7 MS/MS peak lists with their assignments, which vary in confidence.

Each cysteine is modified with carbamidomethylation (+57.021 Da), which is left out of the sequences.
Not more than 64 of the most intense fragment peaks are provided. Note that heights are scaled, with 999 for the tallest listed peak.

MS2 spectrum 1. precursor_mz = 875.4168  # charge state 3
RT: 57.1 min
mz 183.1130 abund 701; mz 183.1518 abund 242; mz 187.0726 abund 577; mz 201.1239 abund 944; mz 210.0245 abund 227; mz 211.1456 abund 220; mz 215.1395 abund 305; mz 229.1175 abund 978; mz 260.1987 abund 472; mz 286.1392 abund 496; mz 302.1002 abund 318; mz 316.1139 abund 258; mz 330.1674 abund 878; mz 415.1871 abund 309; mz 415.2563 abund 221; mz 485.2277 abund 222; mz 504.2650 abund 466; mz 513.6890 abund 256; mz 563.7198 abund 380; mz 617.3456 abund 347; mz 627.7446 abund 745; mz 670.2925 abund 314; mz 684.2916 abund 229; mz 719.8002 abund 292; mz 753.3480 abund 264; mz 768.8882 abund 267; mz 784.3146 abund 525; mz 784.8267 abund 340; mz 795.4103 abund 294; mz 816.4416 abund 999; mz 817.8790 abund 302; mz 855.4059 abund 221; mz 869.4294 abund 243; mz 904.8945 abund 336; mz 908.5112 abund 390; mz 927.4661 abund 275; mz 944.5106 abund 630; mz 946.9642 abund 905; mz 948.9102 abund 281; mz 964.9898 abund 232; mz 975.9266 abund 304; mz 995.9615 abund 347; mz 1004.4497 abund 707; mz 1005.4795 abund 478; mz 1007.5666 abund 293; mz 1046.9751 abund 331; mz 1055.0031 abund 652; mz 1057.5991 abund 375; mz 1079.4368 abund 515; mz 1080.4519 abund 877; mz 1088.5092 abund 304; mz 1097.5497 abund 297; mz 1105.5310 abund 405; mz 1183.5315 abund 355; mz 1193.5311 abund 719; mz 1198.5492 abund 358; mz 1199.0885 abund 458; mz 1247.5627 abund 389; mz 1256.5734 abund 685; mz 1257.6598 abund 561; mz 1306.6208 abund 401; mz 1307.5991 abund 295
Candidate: LDGETTDLQDQIAELQAQIDELK with a potassium ion in place of a proton (+37.956 Da); the site is not settled (confidence 90%)
Peak annotations:
a2 201.1239
b2 229.1175
y2 260.1987
b3 286.1392
internal-TDL 330.1674
b4 415.1871
y4 504.2650
y5 617.3456
y7 816.4416
y14-17(2+) 817.8790
prec-18(3+) 869.4294
y8-17 927.4661
y8 944.5106
y16(2+) 946.9642
y17-17(2+) 995.9615
y18(2+) 1055.0031
y9 1057.5991
y19(2+) 1105.5310
y21(2+) 1198.5492
y22-17(2+) 1247.5627
y11 1257.6598

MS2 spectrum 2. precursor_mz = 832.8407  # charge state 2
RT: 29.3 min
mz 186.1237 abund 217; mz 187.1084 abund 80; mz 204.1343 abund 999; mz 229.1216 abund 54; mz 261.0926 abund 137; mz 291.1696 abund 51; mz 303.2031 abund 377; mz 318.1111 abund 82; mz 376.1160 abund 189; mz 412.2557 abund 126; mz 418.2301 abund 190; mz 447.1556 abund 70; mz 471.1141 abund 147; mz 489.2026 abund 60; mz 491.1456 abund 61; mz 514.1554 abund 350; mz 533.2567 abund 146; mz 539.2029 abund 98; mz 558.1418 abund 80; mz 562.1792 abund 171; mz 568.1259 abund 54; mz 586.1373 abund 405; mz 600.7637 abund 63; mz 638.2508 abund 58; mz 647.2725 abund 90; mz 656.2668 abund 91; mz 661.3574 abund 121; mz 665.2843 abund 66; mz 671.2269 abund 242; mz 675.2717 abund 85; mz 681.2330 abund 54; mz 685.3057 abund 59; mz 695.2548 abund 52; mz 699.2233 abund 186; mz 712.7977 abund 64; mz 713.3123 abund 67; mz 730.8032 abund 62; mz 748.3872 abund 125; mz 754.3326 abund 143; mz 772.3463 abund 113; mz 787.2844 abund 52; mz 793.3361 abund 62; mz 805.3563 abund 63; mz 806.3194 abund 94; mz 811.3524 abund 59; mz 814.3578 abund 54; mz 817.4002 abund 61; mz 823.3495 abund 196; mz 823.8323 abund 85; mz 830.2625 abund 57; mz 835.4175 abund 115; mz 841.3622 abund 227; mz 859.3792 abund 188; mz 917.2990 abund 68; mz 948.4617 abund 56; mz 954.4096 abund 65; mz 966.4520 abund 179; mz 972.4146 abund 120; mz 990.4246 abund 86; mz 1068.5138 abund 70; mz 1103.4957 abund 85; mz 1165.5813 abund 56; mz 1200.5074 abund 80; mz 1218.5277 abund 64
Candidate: ADMEDLMSSKDDVGK + an aluminium ion in place of three protons (+23.958 Da) (site open) (confidence 90%)
Peak annotations:
y2-18 186.1237
y2-17 187.1084
y2 204.1343
internal-ME 261.0926
y3 303.2031
b3 318.1111
internal-DME 376.1160
y4 418.2301
b4 447.1556
y5 533.2567
a5 558.1418
b5-18 568.1259
b5 586.1373
y11-18(2+) 600.7637
y6 661.3574
y12-18(2+) 665.2843
a6 671.2269
b6 699.2233
y13-18(2+) 730.8032
y7 748.3872
y8-18 817.4002
prec-18(2+) 823.8323
b7 830.2625
y8 835.4175
b8 917.2990
y9 966.4520
y11-18 1200.5074
y11 1218.5277

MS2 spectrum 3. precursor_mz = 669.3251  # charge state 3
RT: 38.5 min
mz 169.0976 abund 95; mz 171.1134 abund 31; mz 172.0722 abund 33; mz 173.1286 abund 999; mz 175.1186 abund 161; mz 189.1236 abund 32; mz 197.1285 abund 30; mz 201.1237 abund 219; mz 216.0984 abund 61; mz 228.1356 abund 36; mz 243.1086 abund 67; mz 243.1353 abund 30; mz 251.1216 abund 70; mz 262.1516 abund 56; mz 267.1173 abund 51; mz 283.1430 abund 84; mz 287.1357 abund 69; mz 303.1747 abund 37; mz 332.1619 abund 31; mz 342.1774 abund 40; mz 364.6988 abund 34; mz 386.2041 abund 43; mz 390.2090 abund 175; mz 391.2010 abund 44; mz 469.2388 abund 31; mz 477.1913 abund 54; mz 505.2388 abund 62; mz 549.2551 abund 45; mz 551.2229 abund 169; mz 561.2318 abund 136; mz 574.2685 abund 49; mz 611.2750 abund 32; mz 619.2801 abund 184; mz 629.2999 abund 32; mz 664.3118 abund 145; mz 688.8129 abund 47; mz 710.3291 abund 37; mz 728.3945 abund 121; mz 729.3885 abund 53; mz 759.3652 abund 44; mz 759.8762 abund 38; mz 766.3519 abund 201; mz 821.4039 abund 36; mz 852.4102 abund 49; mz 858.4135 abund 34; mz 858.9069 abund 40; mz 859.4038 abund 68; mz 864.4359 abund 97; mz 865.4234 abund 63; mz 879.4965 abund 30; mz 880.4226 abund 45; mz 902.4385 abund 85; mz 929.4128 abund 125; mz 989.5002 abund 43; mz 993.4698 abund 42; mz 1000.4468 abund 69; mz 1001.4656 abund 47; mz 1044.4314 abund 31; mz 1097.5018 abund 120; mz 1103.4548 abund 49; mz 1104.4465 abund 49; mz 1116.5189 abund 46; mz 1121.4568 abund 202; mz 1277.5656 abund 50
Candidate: not identified

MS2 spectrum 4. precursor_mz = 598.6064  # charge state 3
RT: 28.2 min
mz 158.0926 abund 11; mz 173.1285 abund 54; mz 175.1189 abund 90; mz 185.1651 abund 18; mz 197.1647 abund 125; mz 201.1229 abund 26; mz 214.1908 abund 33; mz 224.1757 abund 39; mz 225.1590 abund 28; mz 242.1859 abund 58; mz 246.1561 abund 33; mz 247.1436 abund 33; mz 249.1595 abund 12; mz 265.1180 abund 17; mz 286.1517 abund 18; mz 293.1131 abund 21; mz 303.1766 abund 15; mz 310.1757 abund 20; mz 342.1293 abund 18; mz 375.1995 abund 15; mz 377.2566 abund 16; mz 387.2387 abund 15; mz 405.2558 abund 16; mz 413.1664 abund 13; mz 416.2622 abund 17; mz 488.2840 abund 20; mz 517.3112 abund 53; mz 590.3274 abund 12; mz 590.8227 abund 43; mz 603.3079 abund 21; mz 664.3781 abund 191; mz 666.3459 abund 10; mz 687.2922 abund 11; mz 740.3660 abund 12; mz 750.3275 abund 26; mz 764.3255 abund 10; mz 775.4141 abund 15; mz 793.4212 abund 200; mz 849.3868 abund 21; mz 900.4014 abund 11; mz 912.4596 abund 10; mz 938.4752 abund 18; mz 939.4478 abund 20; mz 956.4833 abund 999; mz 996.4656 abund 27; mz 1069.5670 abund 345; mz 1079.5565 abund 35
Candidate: KQELEEICHDLEAR with an aluminium ion in place of three protons (+23.958 Da) (unlocalised) (confidence 40%)
Peak annotations:
y1-17 158.0926
y1 175.1189
y2 246.1561
y3 375.1995
y4 488.2840
y5 603.3079
y6 740.3660
y7 900.4014
y8-17 996.4656

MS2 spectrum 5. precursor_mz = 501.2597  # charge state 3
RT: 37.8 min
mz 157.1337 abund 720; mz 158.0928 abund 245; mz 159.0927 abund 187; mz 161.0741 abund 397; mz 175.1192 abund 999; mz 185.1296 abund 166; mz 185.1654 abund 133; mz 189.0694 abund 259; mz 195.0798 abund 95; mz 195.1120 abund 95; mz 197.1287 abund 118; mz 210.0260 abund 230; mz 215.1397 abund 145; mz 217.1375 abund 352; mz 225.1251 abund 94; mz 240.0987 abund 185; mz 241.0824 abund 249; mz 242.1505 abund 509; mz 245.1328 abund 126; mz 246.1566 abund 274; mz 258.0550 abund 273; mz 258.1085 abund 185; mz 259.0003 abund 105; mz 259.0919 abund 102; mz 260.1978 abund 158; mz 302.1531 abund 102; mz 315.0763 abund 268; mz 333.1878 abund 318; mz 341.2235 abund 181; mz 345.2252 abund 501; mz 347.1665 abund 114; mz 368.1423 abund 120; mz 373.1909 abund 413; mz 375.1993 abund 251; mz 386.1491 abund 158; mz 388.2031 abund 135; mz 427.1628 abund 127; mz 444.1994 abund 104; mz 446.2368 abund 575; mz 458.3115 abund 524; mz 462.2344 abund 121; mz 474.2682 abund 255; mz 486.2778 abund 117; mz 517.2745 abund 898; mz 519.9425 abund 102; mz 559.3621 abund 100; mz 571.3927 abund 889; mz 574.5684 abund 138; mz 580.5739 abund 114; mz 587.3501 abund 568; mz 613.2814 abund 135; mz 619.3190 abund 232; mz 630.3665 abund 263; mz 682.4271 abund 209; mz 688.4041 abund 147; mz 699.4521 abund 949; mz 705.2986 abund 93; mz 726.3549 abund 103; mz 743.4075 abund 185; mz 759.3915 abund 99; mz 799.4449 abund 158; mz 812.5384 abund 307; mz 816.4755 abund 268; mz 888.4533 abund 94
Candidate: MIQLQEELAAAER (confidence 99%)
Mass error: -2.2 ppm
Specificity: one end was not made by the enzyme
Order taken from the database: M1-I2, E6-L8, A11-E12
Peak annotations:
y1-17 158.0928
y1 175.1192
a2 217.1375
b2 245.1328
b3 373.1909
y3 375.1993
y4 446.2368
b4 486.2778
y5 517.2745
b6-17 726.3549
y8 888.4533

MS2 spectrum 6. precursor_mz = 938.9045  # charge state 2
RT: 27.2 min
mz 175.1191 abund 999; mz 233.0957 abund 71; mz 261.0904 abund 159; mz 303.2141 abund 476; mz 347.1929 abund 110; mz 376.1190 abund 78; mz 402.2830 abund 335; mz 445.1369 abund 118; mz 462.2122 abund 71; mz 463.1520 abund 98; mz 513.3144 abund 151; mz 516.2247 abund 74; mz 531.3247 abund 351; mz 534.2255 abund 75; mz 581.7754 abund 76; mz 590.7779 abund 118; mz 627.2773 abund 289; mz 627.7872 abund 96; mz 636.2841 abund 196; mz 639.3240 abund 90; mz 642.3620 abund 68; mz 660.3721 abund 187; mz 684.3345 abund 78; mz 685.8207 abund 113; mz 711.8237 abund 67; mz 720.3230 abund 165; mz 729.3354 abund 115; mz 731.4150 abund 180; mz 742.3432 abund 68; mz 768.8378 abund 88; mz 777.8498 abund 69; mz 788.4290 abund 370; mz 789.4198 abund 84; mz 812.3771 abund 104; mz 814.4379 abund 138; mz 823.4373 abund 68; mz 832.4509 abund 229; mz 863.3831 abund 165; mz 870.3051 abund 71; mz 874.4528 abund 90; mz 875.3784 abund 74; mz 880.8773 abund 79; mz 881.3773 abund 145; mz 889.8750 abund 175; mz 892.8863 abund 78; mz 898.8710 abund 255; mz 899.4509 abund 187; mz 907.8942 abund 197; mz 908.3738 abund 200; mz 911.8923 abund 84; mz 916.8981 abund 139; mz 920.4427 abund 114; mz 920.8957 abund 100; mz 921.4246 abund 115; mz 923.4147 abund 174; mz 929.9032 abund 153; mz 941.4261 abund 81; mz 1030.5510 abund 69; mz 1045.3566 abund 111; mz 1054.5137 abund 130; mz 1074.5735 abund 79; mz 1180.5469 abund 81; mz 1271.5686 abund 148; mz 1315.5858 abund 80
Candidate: MEDSVGCLETAEEVKR with an aluminium ion in place of three protons (+23.958 Da); the site is not settled (confidence 90%)
Peak annotations:
y1 175.1191
a2 233.0957
b2 261.0904
y2 303.2141
b3 376.1190
y3 402.2830
b4-18 445.1369
b4 463.1520
y4-18 513.3144
y4 531.3247
y5-18 642.3620
y5 660.3721
y6 731.4150
y13-18(2+) 742.3432
y7-18 814.4379
y7 832.4509
prec-18(2+) 929.9032
b9 1045.3566
y11 1315.5858

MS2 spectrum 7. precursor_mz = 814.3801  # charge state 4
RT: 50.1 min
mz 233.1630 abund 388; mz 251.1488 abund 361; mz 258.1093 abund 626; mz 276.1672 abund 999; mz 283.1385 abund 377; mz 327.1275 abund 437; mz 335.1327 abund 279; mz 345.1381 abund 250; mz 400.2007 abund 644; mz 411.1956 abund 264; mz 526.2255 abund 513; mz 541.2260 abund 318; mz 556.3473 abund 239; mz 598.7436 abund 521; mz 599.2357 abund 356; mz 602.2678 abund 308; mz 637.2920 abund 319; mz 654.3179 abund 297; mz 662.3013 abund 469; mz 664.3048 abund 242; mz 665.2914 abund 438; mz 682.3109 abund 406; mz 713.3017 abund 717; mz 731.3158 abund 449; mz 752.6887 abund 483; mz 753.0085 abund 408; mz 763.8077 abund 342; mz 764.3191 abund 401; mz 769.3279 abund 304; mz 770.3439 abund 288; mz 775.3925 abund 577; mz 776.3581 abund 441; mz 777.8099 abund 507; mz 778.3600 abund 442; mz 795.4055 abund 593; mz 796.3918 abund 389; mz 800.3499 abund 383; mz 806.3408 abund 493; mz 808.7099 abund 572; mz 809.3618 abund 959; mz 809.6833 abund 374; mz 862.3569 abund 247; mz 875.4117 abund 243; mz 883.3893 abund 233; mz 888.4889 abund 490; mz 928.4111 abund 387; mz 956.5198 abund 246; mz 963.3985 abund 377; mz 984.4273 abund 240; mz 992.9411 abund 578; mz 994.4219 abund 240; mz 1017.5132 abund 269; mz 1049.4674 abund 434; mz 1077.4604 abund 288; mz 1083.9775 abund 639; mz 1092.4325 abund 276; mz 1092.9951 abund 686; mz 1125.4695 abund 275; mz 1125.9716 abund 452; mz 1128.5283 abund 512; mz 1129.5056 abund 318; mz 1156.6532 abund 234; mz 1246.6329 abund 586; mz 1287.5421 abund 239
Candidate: FLSNGYIPIPGQQDKDNFQETMEAMHIM (confidence 90%)
Mass error: +0.9 ppm
Specificity: one end was not made by the enzyme
Order taken from the database: F1-Y6, P8-I9, P10-Q12, Q13-Q19, A24-M25, H26-M28
Peak annotations:
a2 233.1630
internal-PGQ 283.1385
internal-NGY 335.1327
y3 400.2007
internal-PGQQ 411.1956
y5 602.2678
a6 654.3179
b6-18 664.3048
b6-17 665.2914
b6 682.3109
y6-18 713.3017
y6 731.3158
b7-17 778.3600
b7 795.4055
y7 862.3569
b8-17 875.4117
y8 963.3985
y16(2+) 984.4273
y9 1092.4325
y19(2+) 1125.4695
y19(2+)+i 1125.9716

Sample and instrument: The sample was prepared from Homo sapiens. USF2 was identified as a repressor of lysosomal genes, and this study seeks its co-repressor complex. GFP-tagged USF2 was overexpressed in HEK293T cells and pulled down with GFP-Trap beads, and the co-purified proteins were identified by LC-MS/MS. The sample: strain: HEK293T; material: cells; genotype: overexpression of GFP-USF2; treatment: GFP-Trap pull-down (bait GFP-USF2); extract: GFP-Trap eluate. The sample was digested using trypsin. Instrument: Orbitrap Exploris 240; fragmentation: HCD.